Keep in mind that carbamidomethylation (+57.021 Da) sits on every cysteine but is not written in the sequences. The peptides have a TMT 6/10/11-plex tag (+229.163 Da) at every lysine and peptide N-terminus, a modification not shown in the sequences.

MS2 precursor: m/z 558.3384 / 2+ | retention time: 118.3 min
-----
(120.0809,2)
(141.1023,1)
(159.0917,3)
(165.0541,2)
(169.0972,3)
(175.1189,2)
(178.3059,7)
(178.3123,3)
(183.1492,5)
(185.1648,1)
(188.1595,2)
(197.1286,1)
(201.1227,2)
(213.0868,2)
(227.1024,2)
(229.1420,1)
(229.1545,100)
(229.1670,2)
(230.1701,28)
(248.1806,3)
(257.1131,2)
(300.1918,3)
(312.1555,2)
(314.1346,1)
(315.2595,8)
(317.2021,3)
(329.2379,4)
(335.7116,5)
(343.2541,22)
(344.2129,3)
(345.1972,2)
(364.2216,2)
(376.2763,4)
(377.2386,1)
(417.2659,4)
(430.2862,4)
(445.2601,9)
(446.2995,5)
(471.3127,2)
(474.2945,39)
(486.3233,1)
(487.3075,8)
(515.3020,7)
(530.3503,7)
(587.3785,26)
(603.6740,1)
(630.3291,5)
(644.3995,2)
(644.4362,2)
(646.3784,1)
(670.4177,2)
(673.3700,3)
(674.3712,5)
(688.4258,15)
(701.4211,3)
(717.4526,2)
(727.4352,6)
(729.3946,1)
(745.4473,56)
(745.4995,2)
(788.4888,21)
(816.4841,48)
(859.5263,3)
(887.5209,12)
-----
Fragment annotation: int(AP-CO) 141.1023 | int(AP) 169.0972 | y2+ 229.1545 | cleaved tag 230.1701 | y3+ 300.1918 | a1+ 315.2595 | b1+ 343.2541 | a2+ 446.2995 | b2+ 474.2945 | b3+ 587.3785 | b4-H2O+ 670.4177 | b4+ 688.4258 | a5+ 717.4526 | b5-H2O+ 727.4352 | b5+ 745.4473 | a6+ 788.4888 | b6+ 816.4841 | a7+ 859.5263 | b7+ 887.5209
Sequence: LMITGAAPI
Confidence: 99%
Other contenders: none close
Mods: only the fixed ones
Molecular formula: C48[13C]4H91N10[15N]O13S
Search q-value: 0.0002
Organism: Mus musculus
Neutral mass: 1114.662 Da

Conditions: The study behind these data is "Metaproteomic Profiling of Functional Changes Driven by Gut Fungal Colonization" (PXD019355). The biological material was derived from Mus musculus. Sample conditions: material: jejunal tissue. Proteins were cut into peptides with trypsin. The fragmentation method was HCD, and the measurements were made on Orbitrap Fusion Lumos.